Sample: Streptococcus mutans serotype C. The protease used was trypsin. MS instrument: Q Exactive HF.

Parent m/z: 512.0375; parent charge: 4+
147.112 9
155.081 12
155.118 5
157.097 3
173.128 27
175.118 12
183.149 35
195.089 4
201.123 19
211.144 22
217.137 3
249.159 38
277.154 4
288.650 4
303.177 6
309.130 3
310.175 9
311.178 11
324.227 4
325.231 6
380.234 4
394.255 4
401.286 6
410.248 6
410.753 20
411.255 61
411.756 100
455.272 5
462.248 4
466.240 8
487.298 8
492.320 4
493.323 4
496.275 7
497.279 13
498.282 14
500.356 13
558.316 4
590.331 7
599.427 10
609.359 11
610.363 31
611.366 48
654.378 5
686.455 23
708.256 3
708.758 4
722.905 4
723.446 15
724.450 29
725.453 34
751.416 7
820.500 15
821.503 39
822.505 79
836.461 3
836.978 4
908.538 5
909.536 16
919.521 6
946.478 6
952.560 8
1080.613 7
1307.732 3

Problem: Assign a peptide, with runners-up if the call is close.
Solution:
* YIPGIGHNLQEHSVVLIR (confidence 0.99)

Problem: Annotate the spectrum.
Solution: 175.118 -> y1, 249.159 -> a2, 277.154 -> b2, 401.286 -> y3, 500.356 -> y4, 590.331 -> y16^3+, 599.427 -> y5, 654.378 -> y11^2+, 686.455 -> y6, 722.905 -> y12^2+, 751.416 -> y13^2+, 836.461 -> y15^2+, 952.560 -> y8, 1080.613 -> y9, 1307.732 -> y11

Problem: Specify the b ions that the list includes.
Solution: b2.

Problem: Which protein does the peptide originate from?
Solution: Small ribosomal subunit protein uS12 (rpsL, P59167), residues 79 to 96.

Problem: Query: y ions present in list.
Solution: y1, y3, y4, y5, y6, y8, y9, y11, y12, y13, y15 and y16.

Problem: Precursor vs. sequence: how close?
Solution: Compared with the calculated m/z (512.0377), the error amounts to -0.4 ppm.